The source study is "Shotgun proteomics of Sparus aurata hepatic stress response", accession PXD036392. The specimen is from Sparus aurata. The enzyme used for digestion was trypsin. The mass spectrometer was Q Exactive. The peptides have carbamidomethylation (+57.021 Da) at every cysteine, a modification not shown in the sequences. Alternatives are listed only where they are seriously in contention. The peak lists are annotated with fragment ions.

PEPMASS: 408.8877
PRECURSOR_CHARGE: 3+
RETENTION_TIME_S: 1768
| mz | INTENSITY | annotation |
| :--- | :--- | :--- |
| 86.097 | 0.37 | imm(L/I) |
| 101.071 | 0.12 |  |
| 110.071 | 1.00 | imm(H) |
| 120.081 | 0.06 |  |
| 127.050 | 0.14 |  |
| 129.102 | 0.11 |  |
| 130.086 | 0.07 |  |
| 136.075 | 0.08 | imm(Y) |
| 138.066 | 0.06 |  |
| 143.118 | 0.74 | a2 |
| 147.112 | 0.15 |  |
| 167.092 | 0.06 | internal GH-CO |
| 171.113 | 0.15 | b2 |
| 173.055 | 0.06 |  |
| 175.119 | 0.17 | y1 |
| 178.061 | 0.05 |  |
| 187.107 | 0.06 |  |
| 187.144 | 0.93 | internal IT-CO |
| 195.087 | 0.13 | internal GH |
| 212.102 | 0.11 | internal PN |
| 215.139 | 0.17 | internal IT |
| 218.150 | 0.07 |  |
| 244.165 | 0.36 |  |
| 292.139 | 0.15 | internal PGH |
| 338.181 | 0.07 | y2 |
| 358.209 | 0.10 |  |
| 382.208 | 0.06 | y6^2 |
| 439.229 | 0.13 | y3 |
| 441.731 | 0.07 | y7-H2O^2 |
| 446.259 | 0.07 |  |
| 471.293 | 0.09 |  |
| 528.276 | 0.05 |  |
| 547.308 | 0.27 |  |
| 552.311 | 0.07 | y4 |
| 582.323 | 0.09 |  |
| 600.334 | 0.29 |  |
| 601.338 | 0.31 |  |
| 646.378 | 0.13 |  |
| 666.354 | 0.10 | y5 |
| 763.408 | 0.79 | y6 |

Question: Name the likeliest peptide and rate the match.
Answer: AVPGHPNITYR (99%)

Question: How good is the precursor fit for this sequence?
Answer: Using the theoretical m/z of 408.8876, one obtains an error of +0.1 ppm.

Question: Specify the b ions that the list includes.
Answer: b2.